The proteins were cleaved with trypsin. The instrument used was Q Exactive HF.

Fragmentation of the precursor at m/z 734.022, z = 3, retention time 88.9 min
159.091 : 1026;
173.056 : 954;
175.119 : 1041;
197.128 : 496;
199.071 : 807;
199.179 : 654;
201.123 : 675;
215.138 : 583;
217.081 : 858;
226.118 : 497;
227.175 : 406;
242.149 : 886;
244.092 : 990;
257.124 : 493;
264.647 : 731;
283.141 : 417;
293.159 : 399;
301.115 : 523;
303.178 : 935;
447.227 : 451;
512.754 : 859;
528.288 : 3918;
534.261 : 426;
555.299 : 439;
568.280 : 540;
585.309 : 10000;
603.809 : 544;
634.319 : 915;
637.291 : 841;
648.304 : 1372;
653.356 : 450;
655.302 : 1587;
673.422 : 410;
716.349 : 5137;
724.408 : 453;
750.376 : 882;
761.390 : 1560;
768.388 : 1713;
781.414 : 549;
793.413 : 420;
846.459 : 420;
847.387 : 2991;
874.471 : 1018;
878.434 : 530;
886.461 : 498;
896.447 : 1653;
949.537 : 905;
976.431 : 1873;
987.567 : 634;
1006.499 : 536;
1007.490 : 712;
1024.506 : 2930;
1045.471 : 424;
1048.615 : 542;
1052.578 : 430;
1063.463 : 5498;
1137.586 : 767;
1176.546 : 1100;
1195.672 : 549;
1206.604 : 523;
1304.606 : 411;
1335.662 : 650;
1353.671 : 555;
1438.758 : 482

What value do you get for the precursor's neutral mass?
M = (m/z − 1.00728) × 3 = 2199.044 Da.

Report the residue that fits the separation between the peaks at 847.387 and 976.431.
The peaks are 129.044 apart, matching glutamate (E) with residue mass 129.043.

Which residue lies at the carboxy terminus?
R, that is, arginine.

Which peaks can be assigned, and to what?
175.119 (y1), 303.178 (y3), 528.288 (y5), 264.647 (y5^2), 585.309 (y6), 293.159 (y6^2), 716.349 (y7), 847.387 (y8), 976.431 (y9), 1063.463 (y10), 1176.546 (y11), 1304.606 (y12), 173.056 (b2), 244.092 (b3), 301.115 (b4), 655.302 (b8), 768.388 (b9), 896.447 (b10), 1024.506 (b11), 1137.586 (b12), 1353.671 (b14), 568.280 (y6-NH3), 637.291 (b8-H2O), 750.376 (b9-H2O), 878.434 (b10-H2O), 1006.499 (b11-H2O), 1206.604 (b13-H2O), 1335.662 (b14-H2O), 199.071 (int. SE-H2O), 199.179 (int. LL-CO), 201.123 (int. IS), 217.081 (int. SE), 226.118 (int. PQ), 227.175 (int. LL), 242.149 (int. LQ), 257.124 (int. QQ), 283.141 (int. GPQ)

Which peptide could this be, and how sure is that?
DGAGPSGLLQQISEMMGPQGAR
Posterior probability: 99%